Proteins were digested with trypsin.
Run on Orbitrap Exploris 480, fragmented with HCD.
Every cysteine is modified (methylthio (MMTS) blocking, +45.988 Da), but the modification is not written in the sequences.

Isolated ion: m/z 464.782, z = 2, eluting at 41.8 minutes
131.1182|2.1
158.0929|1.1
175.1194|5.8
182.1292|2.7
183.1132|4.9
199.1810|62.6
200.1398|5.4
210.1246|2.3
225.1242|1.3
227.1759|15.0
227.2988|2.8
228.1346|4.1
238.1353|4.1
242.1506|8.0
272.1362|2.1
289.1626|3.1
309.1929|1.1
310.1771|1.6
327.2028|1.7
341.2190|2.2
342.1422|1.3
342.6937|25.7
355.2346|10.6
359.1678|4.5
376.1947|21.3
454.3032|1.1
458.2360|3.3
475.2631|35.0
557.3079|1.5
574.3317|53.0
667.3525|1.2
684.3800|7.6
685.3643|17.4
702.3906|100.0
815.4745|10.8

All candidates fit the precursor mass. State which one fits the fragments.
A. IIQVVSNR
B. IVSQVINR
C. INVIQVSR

Answer: A

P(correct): 99%
Ions assigned: 702.3906 = y6 | 199.1810 = a2 | 574.3317 = y5 | 475.2631 = y4 | 342.6937 = y6-18^2 | 376.1947 = y3 | 685.3643 = y6-17 | 227.1759 = b2 | 815.4745 = y7 | 355.2346 = b3 | 242.1506 = IQ internal | 684.3800 = y6-18 | 175.1194 = y1 | 200.1398 = QV-28 internal | 359.1678 = y3-17 | 228.1346 = QV internal | 238.1353 = y4^2 | 458.2360 = y4-17 | 289.1626 = y2 | 341.2190 = IQV internal | 272.1362 = y2-17 | 327.2028 = QVV internal | 557.3079 = y5-17 | 454.3032 = b4 | 158.0929 = y1-17